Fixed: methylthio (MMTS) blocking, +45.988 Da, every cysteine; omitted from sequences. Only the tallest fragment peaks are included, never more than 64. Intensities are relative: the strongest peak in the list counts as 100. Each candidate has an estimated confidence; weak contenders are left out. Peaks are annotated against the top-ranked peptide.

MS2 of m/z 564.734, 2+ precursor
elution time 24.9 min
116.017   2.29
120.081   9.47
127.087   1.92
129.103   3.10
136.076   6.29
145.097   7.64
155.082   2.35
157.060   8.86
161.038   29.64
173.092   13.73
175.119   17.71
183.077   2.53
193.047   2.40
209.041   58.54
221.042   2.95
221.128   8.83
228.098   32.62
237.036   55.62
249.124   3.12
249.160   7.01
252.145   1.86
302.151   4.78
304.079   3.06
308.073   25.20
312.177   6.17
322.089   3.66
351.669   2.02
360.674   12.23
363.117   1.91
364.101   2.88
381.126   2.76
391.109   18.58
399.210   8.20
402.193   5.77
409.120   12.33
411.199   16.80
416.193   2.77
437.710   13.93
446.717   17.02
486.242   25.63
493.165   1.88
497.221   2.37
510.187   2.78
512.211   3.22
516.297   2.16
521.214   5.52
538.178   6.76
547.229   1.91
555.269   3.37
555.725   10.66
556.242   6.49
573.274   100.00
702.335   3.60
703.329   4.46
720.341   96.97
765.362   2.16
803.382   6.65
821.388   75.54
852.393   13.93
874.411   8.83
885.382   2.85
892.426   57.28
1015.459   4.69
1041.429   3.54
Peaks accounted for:
120.081 imm(F)
145.097 internal AT-CO
155.082 internal AT-H2O
173.092 internal AT
175.119 y1+
193.047 internal CA-CO
209.041 a2+
221.042 internal CA
221.128 internal TF-CO
237.036 b2+
249.124 internal TF
304.079 internal CAT-H2O
308.073 b3+
312.177 y2+
322.089 internal CAT
351.669 y6-H2O++
360.674 y6++
381.126 a4+
391.109 b4-H2O+
399.210 y3+
402.193 y7-H2O++
409.120 b4+
411.199 y7++
437.710 y8-H2O++
446.717 y8++
486.242 y4+
512.211 y9-H2O++
521.214 y9++
538.178 b5-H2O+
555.725 precursor-H2O++
556.242 y5-NH3+
573.274 y5+
702.335 y6-H2O+
720.341 y6+
803.382 y7-H2O+
821.388 y7+
874.411 y8-H2O+
892.426 y8+
1041.429 y9+
Top candidate: SCATFSSSHR
Estimated probability: 0.99
Modifications: only the fixed ones; Molecular formula: C44H69N15O16S2; Share of listed intensity explained: 83%; Cleavages seen: 9 of 9; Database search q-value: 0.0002; Protein match: Protein transport protein Sec31A (Sec31a, Q9Z2Q1); Location: 59-68; Taxon: Rattus norvegicus; Neutral mass: 1127.453 Da; Residues the ladder does not order: none

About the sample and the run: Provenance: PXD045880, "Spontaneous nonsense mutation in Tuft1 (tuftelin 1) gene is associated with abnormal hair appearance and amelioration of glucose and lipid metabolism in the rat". The sample originates from Rattus norvegicus. Sample details: strain: BXH6 recombinant inbred; material: liver; genotype: wild type. Enzyme: trypsin. Spectra were recorded on Orbitrap Exploris 480 using HCD fragmentation.